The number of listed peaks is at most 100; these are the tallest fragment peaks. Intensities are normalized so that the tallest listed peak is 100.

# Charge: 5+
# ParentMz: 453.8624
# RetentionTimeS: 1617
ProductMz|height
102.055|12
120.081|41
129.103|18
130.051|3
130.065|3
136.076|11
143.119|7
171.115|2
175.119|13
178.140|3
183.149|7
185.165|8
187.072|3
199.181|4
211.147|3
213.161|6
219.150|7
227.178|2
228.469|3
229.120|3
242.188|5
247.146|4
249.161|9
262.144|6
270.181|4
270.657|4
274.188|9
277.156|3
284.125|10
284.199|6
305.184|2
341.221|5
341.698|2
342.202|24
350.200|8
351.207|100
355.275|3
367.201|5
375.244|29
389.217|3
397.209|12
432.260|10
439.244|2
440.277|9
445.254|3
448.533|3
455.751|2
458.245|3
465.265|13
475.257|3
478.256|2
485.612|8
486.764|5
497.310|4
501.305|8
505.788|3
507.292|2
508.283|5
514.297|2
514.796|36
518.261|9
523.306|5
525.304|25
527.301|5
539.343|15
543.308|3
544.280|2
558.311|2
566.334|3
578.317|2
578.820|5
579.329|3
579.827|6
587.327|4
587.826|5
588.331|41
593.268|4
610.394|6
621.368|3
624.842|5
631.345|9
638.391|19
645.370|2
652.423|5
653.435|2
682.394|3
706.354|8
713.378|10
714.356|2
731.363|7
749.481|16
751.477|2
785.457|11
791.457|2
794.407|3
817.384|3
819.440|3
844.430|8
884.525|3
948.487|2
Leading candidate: LVAVGEEISREYGIPIVHKR
Confidence: fairly confident, 90%
Molecular formula: C102H169N29O29
Precursor mass error: +5.1 ppm
Matched intensity: 18%
Bonds covered: 9 of 19
Source protein: UPF0210 protein SAMN02745219_00114 (SAMN02745219_00114, A0A1M6AEU4)
Protein positions: 56-75
Order not fixed by the main ion series: L1-V2, V4-E7, S9-I14, H18-K19
Interpreted peaks: 375.24 = y(6)++; 749.48 = y(6); 539.34 = y(4); 175.12 = y(1); 102.06 = imm(E); 136.08 = imm(Y); 440.28 = y(3); 185.17 = a(2); 485.61 = y(12)+++; 213.16 = b(2); 284.20 = b(3); 652.42 = y(5); 523.31 = y(13)+++

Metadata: The origin of the sample is Desulfofundulus sp. TPOSR. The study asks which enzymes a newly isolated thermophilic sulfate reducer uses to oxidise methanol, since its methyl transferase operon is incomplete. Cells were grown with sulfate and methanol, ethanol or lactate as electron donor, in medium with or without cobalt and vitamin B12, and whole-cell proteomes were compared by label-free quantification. Recorded for this sample: strain: TPOSR (DSM 110707); genome: GCF_011393055.1; material: cells; treatment: lactate (20 mM) as electron donor; time: mid-exponential phase. Digestion protease: trypsin. The mass spectrometer used was Orbitrap Exploris 480, with HCD as the fragmentation method.